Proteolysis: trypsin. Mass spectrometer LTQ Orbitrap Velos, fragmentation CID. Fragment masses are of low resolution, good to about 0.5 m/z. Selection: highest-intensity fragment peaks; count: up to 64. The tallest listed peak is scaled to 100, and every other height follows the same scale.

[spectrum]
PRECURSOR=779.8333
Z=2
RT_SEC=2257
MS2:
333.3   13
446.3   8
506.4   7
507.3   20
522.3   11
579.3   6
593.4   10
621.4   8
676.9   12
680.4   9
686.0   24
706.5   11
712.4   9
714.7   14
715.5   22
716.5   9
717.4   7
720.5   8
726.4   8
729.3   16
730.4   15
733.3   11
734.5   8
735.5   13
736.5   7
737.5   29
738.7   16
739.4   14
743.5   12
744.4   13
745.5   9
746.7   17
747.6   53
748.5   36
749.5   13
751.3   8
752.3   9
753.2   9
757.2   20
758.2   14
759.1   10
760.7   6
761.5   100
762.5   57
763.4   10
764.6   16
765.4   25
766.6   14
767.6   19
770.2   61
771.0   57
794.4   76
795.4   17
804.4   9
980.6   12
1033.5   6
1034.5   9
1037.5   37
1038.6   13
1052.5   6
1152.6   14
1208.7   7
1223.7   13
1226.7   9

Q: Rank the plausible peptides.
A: TSM[+15.9949]ADGWGGSM[+15.9949]IGTR (prob. 99%)

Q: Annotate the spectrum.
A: 333.3: y(3), 446.3: y(4), 593.4: y(5), 680.4: y(6), 737.5: y(7), 794.4: y(8), 980.6: y(9), 1037.5: y(10), 1152.6: y(11), 1223.7: y(12), 686.0: y(13)^2+, 729.3: y(14)^2+, 522.3: b(5), 579.3: b(6), 765.4: b(7), 1226.7: b(12), 804.4: b(8)-H2O, 795.4: y(8) isotope, 1038.6: y(10) isotope

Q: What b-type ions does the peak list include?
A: b5, b6, b7 and b12.